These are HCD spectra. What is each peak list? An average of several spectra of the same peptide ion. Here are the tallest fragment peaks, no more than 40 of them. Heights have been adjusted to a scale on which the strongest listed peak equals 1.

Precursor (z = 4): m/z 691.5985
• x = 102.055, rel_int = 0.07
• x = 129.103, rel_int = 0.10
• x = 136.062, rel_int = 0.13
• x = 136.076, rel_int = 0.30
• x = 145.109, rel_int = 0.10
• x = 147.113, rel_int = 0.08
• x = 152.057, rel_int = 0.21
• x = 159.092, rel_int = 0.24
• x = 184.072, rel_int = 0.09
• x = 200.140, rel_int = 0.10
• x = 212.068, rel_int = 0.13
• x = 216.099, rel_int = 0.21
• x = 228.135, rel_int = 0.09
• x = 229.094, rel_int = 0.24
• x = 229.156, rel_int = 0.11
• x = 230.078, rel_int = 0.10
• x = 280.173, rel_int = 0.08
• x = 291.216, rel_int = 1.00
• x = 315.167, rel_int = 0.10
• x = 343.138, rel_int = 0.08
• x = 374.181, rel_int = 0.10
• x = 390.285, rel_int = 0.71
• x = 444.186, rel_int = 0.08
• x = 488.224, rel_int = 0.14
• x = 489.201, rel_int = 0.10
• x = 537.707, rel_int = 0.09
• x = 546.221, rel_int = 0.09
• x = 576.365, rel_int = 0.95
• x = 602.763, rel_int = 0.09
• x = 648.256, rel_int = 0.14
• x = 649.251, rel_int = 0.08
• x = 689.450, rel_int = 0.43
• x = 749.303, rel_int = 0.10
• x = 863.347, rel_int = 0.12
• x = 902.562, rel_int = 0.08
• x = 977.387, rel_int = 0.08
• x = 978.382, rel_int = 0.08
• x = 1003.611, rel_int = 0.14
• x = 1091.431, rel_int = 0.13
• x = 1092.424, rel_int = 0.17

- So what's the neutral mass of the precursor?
  Subtract 1.00728 from the m/z and multiply the result by 4: 2762.365 Da.

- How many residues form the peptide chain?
  Residue count: 21.

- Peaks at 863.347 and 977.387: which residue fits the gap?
  The gap comes to 114.040. The residue that fits is asparagine (N), residue mass 114.043.

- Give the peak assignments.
  145.109: cleaved tag
159.092: imm. W
200.140: internal NI-CO
216.099: internal TN
228.135: internal NI
229.094: internal NN
230.078: internal DN
280.173: y3-NH3++
291.216: y1
315.167: internal TNV
343.138: internal NNN
374.181: b2
390.285: y2
444.186: internal TNNN
488.224: b3
576.365: y3
648.256: b4
649.251: b4 isotope
689.450: y4
749.303: b5
863.347: b6
902.562: y6
977.387: b7
978.382: b7 isotope
1003.611: y7
1091.431: b8
1092.424: b8 isotope

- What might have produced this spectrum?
  (itraq4)-NDNC(cam)TNNNITNNNITNVIWVK(itraq4)
Estimated probability: 0.99

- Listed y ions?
  y1, y2, y3, y4, y6 and y7.